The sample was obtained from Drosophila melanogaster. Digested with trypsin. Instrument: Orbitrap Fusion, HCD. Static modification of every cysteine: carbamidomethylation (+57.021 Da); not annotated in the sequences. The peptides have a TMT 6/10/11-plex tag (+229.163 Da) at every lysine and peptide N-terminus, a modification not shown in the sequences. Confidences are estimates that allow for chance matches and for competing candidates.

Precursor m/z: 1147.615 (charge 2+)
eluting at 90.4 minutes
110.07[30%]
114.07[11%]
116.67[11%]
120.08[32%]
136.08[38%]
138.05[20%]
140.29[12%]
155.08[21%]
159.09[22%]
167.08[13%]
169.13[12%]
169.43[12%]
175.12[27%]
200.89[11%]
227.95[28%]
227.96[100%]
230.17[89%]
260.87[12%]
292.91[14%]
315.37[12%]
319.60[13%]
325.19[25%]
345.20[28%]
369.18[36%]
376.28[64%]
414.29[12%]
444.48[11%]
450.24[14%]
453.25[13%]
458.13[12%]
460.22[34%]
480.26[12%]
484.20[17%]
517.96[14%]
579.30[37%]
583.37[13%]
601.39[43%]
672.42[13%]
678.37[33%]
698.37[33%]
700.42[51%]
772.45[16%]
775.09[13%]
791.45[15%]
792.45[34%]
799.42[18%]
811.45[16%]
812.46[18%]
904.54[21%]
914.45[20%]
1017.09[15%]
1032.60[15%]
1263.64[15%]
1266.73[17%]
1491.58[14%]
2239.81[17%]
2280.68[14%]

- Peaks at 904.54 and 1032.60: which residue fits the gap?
  For a gap of 128.06, the match is glutamine (Q), with residue mass 128.06.

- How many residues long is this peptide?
  16 residues.

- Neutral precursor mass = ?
  2293.215 Da, obtained as 2 × (m/z − 1.00728).

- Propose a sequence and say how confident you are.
  DFSVLLQPDMFGNPQK
Confidence: firm

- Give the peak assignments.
  - F immonium, 120.08
- tag ion, 230.17
- b1, 345.20
- y1, 376.28
- b3, 579.30
- y3-H2O, 583.37
- y3, 601.39
- b4, 678.37
- y5, 772.45
- b5, 791.45
- b6, 904.54
- b7, 1032.60

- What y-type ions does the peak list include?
  y1, y3 and y5.

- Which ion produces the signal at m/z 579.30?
  The identity of the m/z 579.30 peak is b3: the first 3 residues (DFS), charge 1+.

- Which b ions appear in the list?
  b1, b3, b4, b5, b6 and b7.

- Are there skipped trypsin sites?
  It has none.